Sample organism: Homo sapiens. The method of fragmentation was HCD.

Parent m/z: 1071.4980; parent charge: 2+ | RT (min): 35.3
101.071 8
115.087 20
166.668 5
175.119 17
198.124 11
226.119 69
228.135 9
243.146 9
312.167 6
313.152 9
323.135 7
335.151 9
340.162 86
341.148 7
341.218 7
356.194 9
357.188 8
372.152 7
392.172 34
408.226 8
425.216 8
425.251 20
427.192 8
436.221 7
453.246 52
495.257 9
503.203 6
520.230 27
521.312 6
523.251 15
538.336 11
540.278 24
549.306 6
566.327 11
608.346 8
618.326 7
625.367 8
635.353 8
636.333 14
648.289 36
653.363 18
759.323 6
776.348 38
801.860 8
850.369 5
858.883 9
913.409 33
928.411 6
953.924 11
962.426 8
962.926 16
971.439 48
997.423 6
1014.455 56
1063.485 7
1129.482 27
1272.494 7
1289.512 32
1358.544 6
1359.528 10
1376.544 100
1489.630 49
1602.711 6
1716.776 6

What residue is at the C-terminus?
R, arginine.

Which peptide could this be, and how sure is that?
LSPQNLLSC[+57.0215]DTHQQQGC[+57.0215]R - 99%

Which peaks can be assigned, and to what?
175.119 (y1) | 335.151 (y2) | 392.172 (y3) | 520.230 (y4) | 648.289 (y5) | 776.348 (y6) | 913.409 (y7) | 1014.455 (y8) | 1129.482 (y9) | 1289.512 (y10) | 1376.544 (y11) | 1489.630 (y12) | 1602.711 (y13) | 801.860 (y13^2) | 858.883 (y14^2) | 971.439 (y16^2) | 540.278 (b5) | 653.363 (b6) | 503.203 (y4-NH3) | 759.323 (y6-NH3) | 997.423 (y8-NH3) | 1272.494 (y10-NH3) | 1358.544 (y11-H2O) | 1359.528 (y11-NH3) | 850.369 (y14-NH3^2) | 962.426 (y16-H2O^2) | 962.926 (y16-NH3^2) | 408.226 (b4-H2O) | 523.251 (b5-NH3) | 635.353 (b6-H2O) | 636.333 (b6-NH3) | 625.367 (a6) | 198.124 (PQ-CO internal) | 226.119 (PQ internal) | 228.135 (NL internal) | 313.152 (SPQ internal) | 340.162 (PQN internal) | 341.218 (NLL internal) | 356.194 (QNL internal) | 427.192 (SPQN internal) | 453.246 (PQNL internal) | 566.327 (PQNLL internal) | 101.071 (imm(Q))

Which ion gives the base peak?
You are looking at y11 at m/z 1376.544, which corresponds to the last 11 residues (SCDTHQQQGCR), charge 1+.

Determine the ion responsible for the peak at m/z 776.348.
The peak at m/z 776.348 comes from y6, that is, the last 6 residues (QQQGCR), charge 1+.

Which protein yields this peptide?
Tubulointerstitial nephritis antigen-like (TINAGL1, Q9GZM7), residues 254 to 271.

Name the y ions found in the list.
y1, y2, y3, y4, y5, y6, y7, y8, y9, y10, y11, y12, y13, y14 and y16.